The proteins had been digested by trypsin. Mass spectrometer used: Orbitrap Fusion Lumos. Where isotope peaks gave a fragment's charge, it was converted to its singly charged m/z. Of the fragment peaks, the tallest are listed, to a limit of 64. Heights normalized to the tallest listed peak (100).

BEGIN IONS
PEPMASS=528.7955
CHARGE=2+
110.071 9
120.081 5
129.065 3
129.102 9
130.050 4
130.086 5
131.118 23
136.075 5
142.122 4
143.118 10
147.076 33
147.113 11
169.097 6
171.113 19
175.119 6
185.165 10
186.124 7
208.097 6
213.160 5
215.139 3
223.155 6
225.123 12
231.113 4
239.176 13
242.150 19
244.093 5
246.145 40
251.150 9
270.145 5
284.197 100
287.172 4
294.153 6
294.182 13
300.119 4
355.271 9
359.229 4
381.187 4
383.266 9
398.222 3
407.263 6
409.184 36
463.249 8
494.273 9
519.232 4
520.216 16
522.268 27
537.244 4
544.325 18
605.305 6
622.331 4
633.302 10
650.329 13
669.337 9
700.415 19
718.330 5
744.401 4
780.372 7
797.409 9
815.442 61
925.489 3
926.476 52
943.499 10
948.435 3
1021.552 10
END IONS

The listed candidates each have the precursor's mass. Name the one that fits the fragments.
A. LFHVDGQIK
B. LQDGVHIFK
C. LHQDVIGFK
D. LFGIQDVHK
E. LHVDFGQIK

B = LQDGVHIFK. Count of matched b and y ions: 5 for A, 9 for B, 4 for C, 2 for D and 5 for E.

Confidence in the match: 0.99
Ions assigned: y1 147.113; y2 294.182; y3 407.263; y4 544.325; y6 700.415; y7 815.442; y8 943.499; b2 242.150; b6 650.329; y1-18 129.102; y1-17 130.086; y8-18 925.489; y8-17 926.476; y8-18^2 463.249; b2-17 225.123; b6-17 633.302; a6 622.331; int HIF 398.222; int DGVH 409.184; imm H 110.071; imm F 120.081